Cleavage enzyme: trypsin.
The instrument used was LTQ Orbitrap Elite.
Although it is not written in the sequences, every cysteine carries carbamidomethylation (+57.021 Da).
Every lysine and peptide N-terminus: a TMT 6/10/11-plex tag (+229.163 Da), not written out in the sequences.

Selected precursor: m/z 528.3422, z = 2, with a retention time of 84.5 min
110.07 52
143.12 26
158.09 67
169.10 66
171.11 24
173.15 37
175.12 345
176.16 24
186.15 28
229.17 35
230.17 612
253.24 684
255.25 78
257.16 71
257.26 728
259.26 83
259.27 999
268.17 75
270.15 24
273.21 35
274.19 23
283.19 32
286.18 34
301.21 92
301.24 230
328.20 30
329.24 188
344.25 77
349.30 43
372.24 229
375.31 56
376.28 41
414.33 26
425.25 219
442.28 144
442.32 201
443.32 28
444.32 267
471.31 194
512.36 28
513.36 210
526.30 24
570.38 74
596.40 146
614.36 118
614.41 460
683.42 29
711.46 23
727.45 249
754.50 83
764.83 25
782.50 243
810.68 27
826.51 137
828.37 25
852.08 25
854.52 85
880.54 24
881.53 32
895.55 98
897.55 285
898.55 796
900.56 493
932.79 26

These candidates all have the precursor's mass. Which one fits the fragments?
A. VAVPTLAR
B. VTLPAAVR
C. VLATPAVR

The answer is C. Totals of matched b and y ions: 4 for A, 7 for B and 11 for C.

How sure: 99%
Annotation: 230.17: whole tag, 614.41: b4, 175.12: y1, 727.45: y7, 782.50: b6, 301.24: a1, 425.25: y4-NH3, 513.36: b3, 442.32: b2, 329.24: b1, 596.40: b4-H2O, 442.28: y4, 614.36: y6, 754.50: a6, 268.17: internal PAV, 257.16: y2-NH3, 158.09: y1-NH3, 286.18: internal LAT, 328.20: y3-NH3, 414.33: a2, 270.15: internal ATP, 526.30: y5-NH3, 274.19: y2, 711.46: b5